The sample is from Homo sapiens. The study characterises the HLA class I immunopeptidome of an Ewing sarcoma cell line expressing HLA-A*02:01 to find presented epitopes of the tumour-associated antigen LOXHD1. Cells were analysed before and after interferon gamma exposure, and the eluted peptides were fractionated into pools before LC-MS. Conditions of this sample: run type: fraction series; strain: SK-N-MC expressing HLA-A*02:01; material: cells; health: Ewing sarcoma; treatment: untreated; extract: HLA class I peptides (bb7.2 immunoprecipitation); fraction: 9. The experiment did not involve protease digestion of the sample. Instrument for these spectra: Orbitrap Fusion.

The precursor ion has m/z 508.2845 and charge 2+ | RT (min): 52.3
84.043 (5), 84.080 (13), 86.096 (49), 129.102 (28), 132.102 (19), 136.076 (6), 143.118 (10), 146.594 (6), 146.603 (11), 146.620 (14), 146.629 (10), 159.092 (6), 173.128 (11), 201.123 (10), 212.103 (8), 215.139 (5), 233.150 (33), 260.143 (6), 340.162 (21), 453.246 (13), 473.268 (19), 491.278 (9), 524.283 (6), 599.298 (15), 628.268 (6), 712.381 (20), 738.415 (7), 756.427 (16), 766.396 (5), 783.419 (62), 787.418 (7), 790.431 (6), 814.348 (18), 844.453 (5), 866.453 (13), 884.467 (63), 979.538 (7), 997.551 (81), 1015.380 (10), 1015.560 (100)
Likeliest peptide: KMPNQIATL
Estimated confidence: 99%
Formula: C44H78N12O13S
Monoisotopic mass: 1014.5532 Da
Precursor error: +1.2 ppm
Cleavages seen: 5 of 8
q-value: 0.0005
Observed mass: 1014.554 Da
Stretches of unproven order: K1-M2, P3-Q5
Assigned peaks: y1 = 132.102; y2 = 233.150; y7 = 756.427; b2 = 260.143; b5 = 599.298; b6 = 712.381; b7 = 783.419; b8 = 884.467; y2-H2O = 215.139; y7-H2O = 738.415; b7-NH3 = 766.396; b8-H2O = 866.453; prec = 1015.560; int. PN = 212.103; int. PNQ = 340.162; int. PNQI = 453.246; int. PNQIA = 524.283; Q-NH3 immonium = 84.043; K-NH3 immonium = 84.080; L/I immonium = 86.096